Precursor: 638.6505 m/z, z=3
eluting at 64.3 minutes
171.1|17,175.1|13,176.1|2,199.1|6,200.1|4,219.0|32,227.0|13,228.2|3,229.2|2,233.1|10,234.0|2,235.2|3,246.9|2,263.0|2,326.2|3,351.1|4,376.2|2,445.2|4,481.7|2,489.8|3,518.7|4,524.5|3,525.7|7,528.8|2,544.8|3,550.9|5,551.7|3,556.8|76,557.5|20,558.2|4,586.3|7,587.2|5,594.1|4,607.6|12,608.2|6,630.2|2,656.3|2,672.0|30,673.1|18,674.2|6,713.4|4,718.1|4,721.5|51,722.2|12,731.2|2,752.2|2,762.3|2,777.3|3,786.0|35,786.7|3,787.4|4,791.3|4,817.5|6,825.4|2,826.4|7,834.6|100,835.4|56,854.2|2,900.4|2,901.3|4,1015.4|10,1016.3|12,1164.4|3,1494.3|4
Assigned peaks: y1 +R 175.1, y10^2 672.0, y11^2 +V 721.5, y12^2 +E 786.0, y13^2 +P 834.6, y13^3 556.8, b2 +DM 246.9, b3-18 326.2, a2 219.0, a4 445.2, y9^2 or b10^2 607.6
Proposed peptide: DMPEVEYVHLC[Carbamidomethyl]PIRR
Estimated confidence: very strong
Intensity explained: 52%
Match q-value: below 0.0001
Protein match: Uncharacterized protein (HMPREF0389_00225, D6GRL9)
Position in protein: 166-180
Protein's organism: Filifactor alocis

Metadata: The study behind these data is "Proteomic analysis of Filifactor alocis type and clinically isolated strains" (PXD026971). The sample comes from Filifactor alocis. Sample conditions: material: cells; medium: fastidious anaerobe agar; time: 3 days; extract: tryptic digest (PreOmics iST). Digestion was done with trypsin. Acquired on Orbitrap Fusion with HCD. Fragments were measured at unit resolution, so match them within 0.5 m/z.